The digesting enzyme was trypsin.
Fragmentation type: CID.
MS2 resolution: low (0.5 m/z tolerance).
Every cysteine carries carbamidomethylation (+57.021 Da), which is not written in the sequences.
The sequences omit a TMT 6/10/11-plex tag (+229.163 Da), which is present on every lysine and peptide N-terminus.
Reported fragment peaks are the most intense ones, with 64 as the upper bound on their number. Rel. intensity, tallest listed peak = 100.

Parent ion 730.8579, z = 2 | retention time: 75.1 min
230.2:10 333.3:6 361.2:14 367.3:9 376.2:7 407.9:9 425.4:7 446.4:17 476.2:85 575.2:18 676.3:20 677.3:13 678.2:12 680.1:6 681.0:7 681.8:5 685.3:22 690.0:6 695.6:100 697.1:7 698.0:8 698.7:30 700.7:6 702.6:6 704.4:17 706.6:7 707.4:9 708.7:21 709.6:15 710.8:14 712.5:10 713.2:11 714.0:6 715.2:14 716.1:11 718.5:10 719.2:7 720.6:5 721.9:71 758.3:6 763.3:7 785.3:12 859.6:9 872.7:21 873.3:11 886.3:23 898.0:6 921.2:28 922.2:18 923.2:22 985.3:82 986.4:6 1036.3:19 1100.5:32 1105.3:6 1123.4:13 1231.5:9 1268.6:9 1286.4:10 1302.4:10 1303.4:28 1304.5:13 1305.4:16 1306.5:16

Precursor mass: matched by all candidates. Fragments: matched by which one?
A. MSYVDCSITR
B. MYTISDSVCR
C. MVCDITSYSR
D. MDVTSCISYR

Which one? D, MDVTSCISYR.

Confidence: 99%
Labelled peaks: 425.4 -> y3; 785.3 -> y6; 886.3 -> y7; 985.3 -> y8; 1100.5 -> y9; 361.2 -> b1; 476.2 -> b2; 575.2 -> b3; 676.3 -> b4; 763.3 -> b5; 1036.3 -> b7; 1123.4 -> b8; 1268.6 -> b9-H2O; 333.3 -> a1; 721.9 -> p-H2O^2; 986.4 -> y8 13C